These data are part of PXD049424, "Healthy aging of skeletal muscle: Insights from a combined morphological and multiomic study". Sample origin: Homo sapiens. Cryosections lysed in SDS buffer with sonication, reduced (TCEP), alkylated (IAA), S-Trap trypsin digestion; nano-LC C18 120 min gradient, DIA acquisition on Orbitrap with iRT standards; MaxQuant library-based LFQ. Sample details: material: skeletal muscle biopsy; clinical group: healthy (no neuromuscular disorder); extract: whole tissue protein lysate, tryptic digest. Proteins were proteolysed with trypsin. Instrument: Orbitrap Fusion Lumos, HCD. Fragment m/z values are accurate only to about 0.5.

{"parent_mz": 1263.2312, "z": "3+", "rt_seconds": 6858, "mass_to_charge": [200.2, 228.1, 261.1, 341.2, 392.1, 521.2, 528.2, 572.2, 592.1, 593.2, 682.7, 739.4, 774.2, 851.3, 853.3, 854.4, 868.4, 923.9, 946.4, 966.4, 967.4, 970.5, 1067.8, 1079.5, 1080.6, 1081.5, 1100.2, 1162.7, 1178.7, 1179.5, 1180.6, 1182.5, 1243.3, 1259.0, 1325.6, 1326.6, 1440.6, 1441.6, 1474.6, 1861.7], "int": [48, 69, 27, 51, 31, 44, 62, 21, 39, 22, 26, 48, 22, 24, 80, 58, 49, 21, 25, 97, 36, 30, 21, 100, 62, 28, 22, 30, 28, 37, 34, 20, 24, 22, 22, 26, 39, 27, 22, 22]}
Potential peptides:
1. NILPDEGEPTDEETTGDISDSMDFVLLN[Deamidated]FAEMNK | likely, 70%
2. NILPDEGEPTDEETTGDISDSMDFVLLNFAEMNK isolated at M+1 | long shot, 5%
3. something else | long shot, 25%
Observed mass: 3786.672 Da
Assigned peaks (best match): a2 at 200.2; b2 at 228.1; y2 at 261.1; b3 at 341.2; y3 at 392.1; y4 at 521.2; y5 at 592.1; y6 or b7 at 739.4; b8-NH3 at 851.3; b8 at 868.4; y8 at 967.4; y10 at 1179.5; y10+i at 1180.6; y11 at 1326.6; y12 at 1441.6; y16 at 1861.7